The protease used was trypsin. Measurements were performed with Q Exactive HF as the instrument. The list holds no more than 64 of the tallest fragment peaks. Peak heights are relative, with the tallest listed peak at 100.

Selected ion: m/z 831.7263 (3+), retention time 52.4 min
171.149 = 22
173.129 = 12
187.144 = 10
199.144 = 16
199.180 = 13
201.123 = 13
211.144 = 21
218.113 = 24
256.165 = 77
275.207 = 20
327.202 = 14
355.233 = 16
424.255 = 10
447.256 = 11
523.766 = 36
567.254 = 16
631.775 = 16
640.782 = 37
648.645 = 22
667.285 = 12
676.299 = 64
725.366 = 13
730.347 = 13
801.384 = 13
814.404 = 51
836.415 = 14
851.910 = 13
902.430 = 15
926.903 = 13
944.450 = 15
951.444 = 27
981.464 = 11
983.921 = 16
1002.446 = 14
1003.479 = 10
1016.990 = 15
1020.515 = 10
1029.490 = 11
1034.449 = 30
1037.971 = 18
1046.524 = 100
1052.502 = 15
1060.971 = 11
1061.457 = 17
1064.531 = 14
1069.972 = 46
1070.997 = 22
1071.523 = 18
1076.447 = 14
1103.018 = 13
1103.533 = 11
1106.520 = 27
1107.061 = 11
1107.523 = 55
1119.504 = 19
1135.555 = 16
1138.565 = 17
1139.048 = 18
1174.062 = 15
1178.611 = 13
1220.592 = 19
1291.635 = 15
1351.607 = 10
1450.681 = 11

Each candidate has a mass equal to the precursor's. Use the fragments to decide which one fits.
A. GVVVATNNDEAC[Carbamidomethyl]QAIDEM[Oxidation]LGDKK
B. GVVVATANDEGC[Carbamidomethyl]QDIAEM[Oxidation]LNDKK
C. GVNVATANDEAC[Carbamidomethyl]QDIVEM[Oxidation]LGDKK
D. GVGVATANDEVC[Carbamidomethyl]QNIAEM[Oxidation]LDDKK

Select A (GVVVATNNDEAC[Carbamidomethyl]QAIDEM[Oxidation]LGDKK). Matches among the b and y ions: 13 for A, 7 for B, 4 for C and 1 for D.

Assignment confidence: 99%
Fragment assignments:
275.207	y2
447.256	y4
836.415	y7
951.444	y8
1064.531	y9
1135.555	y10
926.903	y16++
983.921	y17++
1034.449	y18++
1069.972	y19++
1119.504	y20++
256.165	b3
355.233	b4
1046.524	y9-H2O
523.766	y9-H2O++
1002.446	y18-CH4SO++
1037.971	y19-CH4SO++
1060.971	y19-H2O++
1061.457	y19-NH3++
981.464	b10-H2O
1052.502	b11-H2O